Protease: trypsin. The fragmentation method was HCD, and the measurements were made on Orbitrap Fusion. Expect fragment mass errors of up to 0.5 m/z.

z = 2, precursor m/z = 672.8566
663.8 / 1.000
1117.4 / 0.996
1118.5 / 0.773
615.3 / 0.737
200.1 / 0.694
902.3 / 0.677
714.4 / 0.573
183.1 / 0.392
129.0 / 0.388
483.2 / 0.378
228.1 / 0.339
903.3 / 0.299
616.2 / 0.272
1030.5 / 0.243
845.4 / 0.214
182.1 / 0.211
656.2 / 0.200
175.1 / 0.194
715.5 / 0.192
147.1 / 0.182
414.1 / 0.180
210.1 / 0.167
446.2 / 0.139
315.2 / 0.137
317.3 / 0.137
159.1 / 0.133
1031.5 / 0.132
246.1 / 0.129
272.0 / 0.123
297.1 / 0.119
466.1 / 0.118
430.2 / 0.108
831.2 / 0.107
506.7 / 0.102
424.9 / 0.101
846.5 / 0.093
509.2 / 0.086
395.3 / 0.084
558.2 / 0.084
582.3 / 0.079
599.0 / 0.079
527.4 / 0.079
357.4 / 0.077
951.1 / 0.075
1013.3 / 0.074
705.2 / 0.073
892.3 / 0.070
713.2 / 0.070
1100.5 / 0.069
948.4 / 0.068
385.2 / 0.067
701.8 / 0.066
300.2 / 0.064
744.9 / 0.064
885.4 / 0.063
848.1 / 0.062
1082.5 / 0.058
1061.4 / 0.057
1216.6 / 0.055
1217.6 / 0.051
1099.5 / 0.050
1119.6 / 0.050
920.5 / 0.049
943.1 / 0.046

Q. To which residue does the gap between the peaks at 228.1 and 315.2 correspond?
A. The gap comes to 87.1. The residue that fits is serine (S), residue mass 87.0.

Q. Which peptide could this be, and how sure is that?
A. {"QVSQGMVGQLAAR": "high"}

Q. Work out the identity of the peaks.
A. 175.1 y1, 200.1 a2, 210.1 b2-18, 228.1 b2, 246.1 y2, 297.1 b3-18, 300.2 y3-17, 315.2 b3, 317.3 y3, 430.2 y4, 483.2 b5-17, 558.2 y5, 615.3 y6, 616.2 y6+i, 663.8 p-18^2, 713.2 b7-17, 714.4 y7, 715.5 y7+i, 845.4 y8, 846.5 y8+i, 885.4 y9-17, 902.3 y9, 903.3 y9+i, 1030.5 y10, 1031.5 y10+i, 1082.5 b11-17, 1100.5 y11-17, 1117.4 y11, 1118.5 y11+i, 1216.6 y12, 1217.6 y12+i

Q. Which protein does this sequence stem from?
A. RuvB-like helicase (ruvbl2.L, Q0IH85), residues 40 to 52.

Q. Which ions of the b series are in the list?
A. b2 and b3.